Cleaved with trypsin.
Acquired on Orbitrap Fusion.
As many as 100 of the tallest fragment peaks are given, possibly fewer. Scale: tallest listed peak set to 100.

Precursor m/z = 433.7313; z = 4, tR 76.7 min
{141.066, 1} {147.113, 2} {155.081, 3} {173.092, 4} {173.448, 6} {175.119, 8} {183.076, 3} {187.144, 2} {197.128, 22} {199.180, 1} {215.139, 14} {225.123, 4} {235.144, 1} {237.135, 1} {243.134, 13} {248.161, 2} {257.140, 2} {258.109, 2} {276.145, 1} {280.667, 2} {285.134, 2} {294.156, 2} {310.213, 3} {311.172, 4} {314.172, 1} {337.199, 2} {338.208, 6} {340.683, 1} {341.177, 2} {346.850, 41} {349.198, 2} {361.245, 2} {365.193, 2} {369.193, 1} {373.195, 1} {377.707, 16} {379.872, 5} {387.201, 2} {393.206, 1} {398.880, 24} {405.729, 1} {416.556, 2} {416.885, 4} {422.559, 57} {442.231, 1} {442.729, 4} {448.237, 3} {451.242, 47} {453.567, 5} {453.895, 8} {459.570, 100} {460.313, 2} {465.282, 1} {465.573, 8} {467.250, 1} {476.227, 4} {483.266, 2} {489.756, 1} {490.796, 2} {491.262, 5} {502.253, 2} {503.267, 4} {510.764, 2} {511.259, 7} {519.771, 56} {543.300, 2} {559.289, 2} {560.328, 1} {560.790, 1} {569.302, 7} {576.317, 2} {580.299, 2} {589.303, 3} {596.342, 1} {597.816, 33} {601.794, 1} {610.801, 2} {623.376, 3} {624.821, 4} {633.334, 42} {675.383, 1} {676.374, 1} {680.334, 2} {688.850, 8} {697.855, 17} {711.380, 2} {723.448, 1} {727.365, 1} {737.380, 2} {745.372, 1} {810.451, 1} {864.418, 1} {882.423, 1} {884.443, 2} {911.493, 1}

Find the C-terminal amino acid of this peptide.
Arginine (R)

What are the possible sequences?
1. (pyro)-QLLEAGVHFGHQTRR (very high, 99%)

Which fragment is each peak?
| m/z | ion |
|---|---|
| 175.119 | y1 |
| 197.128 | a2 |
| 215.139 | internal LE-CO |
| 225.123 | b2 |
| 237.135 | internal VH |
| 243.134 | internal LE |
| 257.140 | internal HF-CO |
| 258.109 | internal EAG |
| 280.667 | y4 2+ |
| 285.134 | internal HF |
| 294.156 | internal GVH |
| 310.213 | a3 |
| 314.172 | internal LEA |
| 338.208 | b3 |
| 340.683 | y5-NH3 2+ |
| 346.850 | y8 3+ |
| 349.198 | y5 2+ |
| 365.193 | internal AGVH |
| 369.193 | y6-NH3 2+ |
| 377.707 | y6 2+ |
| 379.872 | y9 3+ |
| 398.880 | y10 3+ |
| 422.559 | y11 3+ |
| 442.231 | y7-H2O 2+ |
| 442.729 | y7-NH3 2+ |
| 451.242 | y7 2+ |
| 465.573 | y12 3+ |
| 467.250 | b4 |
| 489.756 | b9 2+ |
| 503.267 | y13 3+ |
| 510.764 | y8-H2O 2+ |
| 511.259 | y8-NH3 2+ |
| 519.771 | y8 2+ |
| 543.300 | y4-NH3 |
| 560.328 | y4 |
| 560.790 | y9-NH3 2+ |
| 569.302 | y9 2+ |
| 589.303 | y10-NH3 2+ |
| 597.816 | y10 2+ |
| 624.821 | y11-NH3 2+ |
| 633.334 | y11 2+ |
| 688.850 | y12-H2O 2+ |
| 697.855 | y12 2+ |
| 737.380 | y6-NH3 |
| 884.443 | y7-NH3 |
Looks chimeric with: KFTAQVYVLTK (3+, m/z 433.26): y1 147.113, y2 248.161, y3 361.245, y4 460.313, b5 576.317, y5 623.376, b6 675.383